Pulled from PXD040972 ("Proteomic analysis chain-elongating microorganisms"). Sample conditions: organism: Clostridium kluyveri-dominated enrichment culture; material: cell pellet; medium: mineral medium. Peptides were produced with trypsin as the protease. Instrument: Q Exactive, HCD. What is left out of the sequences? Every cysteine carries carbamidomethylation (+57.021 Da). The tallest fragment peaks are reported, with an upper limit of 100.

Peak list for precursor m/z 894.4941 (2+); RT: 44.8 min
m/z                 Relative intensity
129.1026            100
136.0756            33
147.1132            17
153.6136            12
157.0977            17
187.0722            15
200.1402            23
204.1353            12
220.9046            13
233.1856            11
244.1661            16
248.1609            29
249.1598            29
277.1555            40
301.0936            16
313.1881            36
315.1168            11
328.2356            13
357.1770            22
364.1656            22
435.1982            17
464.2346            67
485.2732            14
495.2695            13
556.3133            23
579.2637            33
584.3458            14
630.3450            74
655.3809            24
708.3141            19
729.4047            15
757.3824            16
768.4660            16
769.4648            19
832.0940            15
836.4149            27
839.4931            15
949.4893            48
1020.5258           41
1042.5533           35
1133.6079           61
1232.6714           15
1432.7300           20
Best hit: AKGVEAVLAIKEN[Deamidated]SETK (0.99)
Modifications: deamidation on N13 | Formula: C77H134N20O28 | Precursor mass error: +3.4 ppm | Matched intensity: 54% | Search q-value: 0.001 | Precursor neutral mass: 1786.974 Da | Order not fixed by the main ion series: A1-K2, G3-E5, S14-E15
Fragment annotation:
129.10 y1-H2O
147.11 y1
157.10 int GV
200.14 b2
248.16 y2
357.18 int GVEA
464.23 y4
485.27 b5
556.31 b6
579.26 y5
655.38 b7
708.31 y6
768.47 b8
836.41 y7
839.49 b9
949.49 y8
1020.53 y9
1133.61 y10
1232.67 y11